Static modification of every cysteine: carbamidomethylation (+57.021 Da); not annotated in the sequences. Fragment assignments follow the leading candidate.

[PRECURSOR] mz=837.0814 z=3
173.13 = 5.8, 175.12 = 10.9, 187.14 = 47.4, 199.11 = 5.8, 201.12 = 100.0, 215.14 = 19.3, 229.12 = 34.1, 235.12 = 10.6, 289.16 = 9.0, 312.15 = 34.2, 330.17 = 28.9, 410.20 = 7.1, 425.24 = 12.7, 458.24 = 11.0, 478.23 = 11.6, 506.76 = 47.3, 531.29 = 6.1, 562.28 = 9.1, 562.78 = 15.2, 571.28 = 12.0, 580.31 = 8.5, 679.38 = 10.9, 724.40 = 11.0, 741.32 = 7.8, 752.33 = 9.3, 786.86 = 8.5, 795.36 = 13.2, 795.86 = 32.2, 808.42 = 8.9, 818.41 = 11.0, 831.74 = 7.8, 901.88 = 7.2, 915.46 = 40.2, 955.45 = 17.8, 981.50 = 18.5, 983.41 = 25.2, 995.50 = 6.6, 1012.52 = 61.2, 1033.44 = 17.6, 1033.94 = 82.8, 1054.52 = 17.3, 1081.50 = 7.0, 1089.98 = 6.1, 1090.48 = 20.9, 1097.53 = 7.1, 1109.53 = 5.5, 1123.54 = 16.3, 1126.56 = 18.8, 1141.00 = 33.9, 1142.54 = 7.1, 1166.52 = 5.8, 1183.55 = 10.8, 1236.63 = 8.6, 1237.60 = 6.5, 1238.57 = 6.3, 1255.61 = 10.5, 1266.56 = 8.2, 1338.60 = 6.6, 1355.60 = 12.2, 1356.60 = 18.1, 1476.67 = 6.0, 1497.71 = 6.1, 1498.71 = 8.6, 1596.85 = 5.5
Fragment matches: internal-SL-CO = 173.13 | y1 = 175.12 | a2 = 187.14 | internal-PT = 199.11 | internal-SL = 201.12 | b2 = 215.14 | internal-EV = 229.12 | y2 = 289.16 | internal-SLE-H2O = 312.15 | internal-SLE = 330.17 | y7++ = 458.24 | b8++ = 478.23 | y8++ = 506.76 | y4 = 531.29 | b10-H2O++ = 562.28 | b10++ = 571.28 | b5 = 580.31 | b6 = 679.38 | b7 = 808.42 | y6 = 818.41 | y7 = 915.46 | b8 = 955.45 | y8-NH3 = 995.50 | y8 = 1012.52 | b9 = 1054.52 | y9-NH3 = 1109.53 | b10-H2O = 1123.54 | y9 = 1126.56 | b11-H2O = 1236.63 | y10-H2O = 1237.60 | y10-NH3 = 1238.57 | y10 = 1255.61 | b13 = 1497.71 | b13 isotope = 1498.71
ID: TIVHEVEM[Oxidation]VSLENPPTWEINR, 0.99
Theoretical neutral mass: 2508.2319 Da
Mass error: -3.8 ppm
Bond coverage: 15 of 20
Protein: Uncharacterized protein (NVIE_023940, A0A060HNA3)
Location: 527-547
Neutral mass: 2508.222 Da

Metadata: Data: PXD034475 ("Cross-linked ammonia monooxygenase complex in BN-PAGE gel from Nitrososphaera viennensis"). organism=Nitrososphaera viennensis EN76. Recorded for this sample: strain: EN76; material: membrane protein complex (ammonia monooxygenase band); treatment: DSSO cross-linking; medium: freshwater medium with ammonium chloride and pyruvate, continuous culture; extract: DDM membrane extract, BN-PAGE band 7. Digest: trypsin. Measured on Q Exactive HF (HCD).